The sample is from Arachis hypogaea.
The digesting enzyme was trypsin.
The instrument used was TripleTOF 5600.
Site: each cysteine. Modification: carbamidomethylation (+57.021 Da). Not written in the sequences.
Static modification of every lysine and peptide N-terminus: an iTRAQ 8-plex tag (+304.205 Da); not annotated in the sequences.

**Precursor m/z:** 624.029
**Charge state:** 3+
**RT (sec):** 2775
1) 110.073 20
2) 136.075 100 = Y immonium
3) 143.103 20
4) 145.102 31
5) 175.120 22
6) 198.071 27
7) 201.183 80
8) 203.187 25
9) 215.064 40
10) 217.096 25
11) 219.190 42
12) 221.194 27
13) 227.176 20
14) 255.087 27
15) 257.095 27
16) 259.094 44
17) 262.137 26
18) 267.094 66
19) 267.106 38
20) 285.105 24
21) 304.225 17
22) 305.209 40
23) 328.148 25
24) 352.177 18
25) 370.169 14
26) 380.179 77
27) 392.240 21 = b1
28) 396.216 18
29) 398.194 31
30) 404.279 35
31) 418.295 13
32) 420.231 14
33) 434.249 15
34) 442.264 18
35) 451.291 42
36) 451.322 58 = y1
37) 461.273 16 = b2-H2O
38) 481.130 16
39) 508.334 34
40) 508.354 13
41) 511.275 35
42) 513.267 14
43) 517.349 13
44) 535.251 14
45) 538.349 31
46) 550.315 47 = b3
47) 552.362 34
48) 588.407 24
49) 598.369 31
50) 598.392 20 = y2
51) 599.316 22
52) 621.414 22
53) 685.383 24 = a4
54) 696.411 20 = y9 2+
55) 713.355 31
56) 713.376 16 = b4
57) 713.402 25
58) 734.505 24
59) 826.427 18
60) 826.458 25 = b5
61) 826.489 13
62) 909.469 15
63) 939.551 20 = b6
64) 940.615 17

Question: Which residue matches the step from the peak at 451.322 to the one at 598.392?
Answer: The interval measures 147.070 and matches phenylalanine (F), residue mass 147.068.

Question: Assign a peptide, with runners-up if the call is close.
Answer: SSAYLIGYLFK
How sure: confident
Runners-up: n/a

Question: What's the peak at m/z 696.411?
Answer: That peak, m/z 696.411, is y9 2+: the last 9 residues (AYLIGYLFK), charge 2+.

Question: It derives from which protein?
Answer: TOG domain-containing protein (Ahy_A06g027591, A0A445CP60), residues 2164 to 2174 (shared; other genes: 2).